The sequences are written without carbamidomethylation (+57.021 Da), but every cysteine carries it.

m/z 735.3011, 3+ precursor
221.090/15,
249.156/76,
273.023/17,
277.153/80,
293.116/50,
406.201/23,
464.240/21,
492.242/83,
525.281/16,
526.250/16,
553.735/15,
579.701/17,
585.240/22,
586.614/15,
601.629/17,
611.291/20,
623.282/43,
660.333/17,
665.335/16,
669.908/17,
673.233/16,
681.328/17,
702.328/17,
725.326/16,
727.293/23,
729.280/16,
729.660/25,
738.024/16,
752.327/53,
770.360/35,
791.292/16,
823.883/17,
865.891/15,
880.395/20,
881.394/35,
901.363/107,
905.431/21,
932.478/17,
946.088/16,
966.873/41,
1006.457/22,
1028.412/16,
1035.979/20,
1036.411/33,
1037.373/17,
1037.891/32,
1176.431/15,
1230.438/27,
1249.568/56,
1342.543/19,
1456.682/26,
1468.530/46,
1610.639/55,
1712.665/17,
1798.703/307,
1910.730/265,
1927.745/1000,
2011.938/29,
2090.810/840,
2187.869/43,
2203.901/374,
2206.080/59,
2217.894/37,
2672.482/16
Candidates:
1. IYEGMMHSSCQQEMMDVK (confidence 0.99)
Mods: only the fixed ones | Chemical formula: C89H142N24O31S5 | Calculated monoisotopic mass: 2202.8876 Da | Share of listed intensity explained: 73% | Bond coverage: 10 of 17 | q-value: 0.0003 | Protein: Acyl-protein thioesterase 1 (Lypla1, P97823) | Residues: 202-219
Interpreted peaks: y(16) at 1927.745, y(17) at 2090.810, prec at 2203.901, y(15) at 1798.703, y(16)-NH3 at 1910.730, y(4) at 492.242, b(2) at 277.153, a(2) at 249.156, y(13) at 1610.639, y(6) at 752.327, y(5) at 623.282, b(9) at 1036.411, b(3) at 406.201, y(7) at 880.395, y(11) at 1342.543, b(14) at 1712.665

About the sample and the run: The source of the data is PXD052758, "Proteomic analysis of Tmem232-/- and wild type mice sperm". Organism: Mus musculus. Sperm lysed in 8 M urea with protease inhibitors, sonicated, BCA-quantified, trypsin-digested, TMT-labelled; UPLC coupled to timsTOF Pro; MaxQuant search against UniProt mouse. The sample: material: sperm from caudal epididymis; time: 8 weeks old; multiplexed genotypes: Tmem232 knockout and wild type. For digestion, trypsin was used. MS used: timsTOF Pro. Multiply charged fragments may be listed at their singly charged m/z, since the data were charge-deconvoluted.